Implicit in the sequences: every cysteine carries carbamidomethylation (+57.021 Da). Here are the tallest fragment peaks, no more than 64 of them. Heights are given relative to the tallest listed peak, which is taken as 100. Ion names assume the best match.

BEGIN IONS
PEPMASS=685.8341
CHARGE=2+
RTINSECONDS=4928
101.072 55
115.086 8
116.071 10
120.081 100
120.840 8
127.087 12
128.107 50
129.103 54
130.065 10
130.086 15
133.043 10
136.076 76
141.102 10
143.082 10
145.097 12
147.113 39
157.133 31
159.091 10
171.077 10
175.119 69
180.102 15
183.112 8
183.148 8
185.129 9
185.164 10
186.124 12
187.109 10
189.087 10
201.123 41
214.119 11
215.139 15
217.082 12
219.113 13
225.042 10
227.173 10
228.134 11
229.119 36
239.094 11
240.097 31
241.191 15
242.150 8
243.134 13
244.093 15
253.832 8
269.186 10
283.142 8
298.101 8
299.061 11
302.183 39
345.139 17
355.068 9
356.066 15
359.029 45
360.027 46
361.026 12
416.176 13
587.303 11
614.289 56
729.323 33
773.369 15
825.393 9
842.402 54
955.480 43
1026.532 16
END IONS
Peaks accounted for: 175.12 (y_1 +R); 614.29 (y_4 +YFE); 729.32 (y_5 +D); 842.40 (y_6 +L); 955.48 (y_7 +L); 1026.53 (y_8 +A); 217.08 (b_2 +TD); 345.14 (b_3 +Q); 416.18 (b_4 +A); 825.39 (y_6-NH3); 189.09 (a_2); 101.07 (Q immonium); 120.08 (F immonium); 136.08 (Y immonium)
Sequences that fit:
#1 TDQALLDYFER 0.99
PTMs: none
Theoretical neutral mass: 1369.6514 Da
Precursor error: +1.6 ppm
Intensity explained: 40%
From protein: CSC1/OSCA1-like N-terminal transmembrane domain-containing protein (PTTT1_LOCUS23289, A0A8J9SW76)
Position in protein: 204-214
Neutral mass: 1369.654 Da
Order taken from the database: T1-D2, Y8-E10

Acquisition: Material from Phaeodactylum tricornutum was analysed. Digest: trypsin. These are HCD spectra acquired on Q Exactive HF.